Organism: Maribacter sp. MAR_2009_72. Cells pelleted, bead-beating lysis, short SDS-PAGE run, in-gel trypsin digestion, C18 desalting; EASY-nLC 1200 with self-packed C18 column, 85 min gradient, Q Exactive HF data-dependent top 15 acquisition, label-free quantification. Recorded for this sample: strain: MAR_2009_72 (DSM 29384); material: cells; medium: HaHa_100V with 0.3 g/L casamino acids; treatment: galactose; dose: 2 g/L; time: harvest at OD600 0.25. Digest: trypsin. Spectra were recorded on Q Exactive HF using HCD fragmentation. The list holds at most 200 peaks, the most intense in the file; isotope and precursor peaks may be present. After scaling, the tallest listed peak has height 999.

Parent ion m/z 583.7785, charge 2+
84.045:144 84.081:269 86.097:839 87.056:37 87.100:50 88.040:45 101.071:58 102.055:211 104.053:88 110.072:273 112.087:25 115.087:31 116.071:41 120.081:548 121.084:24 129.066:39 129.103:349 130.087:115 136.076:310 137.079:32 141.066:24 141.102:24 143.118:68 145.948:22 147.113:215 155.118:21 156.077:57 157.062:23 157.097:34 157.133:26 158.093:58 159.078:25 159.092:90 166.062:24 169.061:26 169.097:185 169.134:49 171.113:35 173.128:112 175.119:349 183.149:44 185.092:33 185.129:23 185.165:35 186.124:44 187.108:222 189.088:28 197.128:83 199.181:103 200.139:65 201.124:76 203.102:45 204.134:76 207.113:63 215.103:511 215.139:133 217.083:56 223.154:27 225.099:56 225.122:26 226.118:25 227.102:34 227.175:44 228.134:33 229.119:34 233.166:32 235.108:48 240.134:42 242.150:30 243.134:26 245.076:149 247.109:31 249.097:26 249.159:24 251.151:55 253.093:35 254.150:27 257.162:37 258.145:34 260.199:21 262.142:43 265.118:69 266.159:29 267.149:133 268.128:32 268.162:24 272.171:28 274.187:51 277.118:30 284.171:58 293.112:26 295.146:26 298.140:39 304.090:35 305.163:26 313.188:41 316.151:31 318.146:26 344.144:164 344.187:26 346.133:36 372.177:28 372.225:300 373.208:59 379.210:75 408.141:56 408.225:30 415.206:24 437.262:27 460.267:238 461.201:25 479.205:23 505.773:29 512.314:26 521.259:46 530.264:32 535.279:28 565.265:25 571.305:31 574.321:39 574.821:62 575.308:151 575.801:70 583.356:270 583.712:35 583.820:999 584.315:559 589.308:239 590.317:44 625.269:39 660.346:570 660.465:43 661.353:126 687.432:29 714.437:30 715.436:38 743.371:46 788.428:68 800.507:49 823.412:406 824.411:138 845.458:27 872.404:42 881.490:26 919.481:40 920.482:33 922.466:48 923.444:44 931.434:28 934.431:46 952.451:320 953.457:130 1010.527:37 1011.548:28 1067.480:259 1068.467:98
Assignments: 175.119 y1, 274.187 y2, 460.267 y3, 589.308 y4, 660.346 y5, 823.412 y6, 952.451 y7, 1067.480 y8, 215.103 b2, 344.144 b3, 158.093 y1-NH3, 257.162 y2-NH3, 187.108 a2, 316.151 a3, 408.141 int DEY, 84.045 Imm-E-H2O, 88.040 Imm-D, 102.055 Imm-E, 112.087 Imm-R-NH3, 136.076 Imm-Y, 159.092 Imm-W, 137.079 Imm-Y+i, 590.317 y4+i, 661.353 y5+i, 824.411 y6+i, 953.457 y7+i
Best hit: VDEYAEWVR
How sure: 99%
Close rivals: none close
Molecular formula: C53H75N13O17; Calculated mass: 1165.5404 Da; Precursor mass error: +1.8 ppm; Neutral mass: 1165.542 Da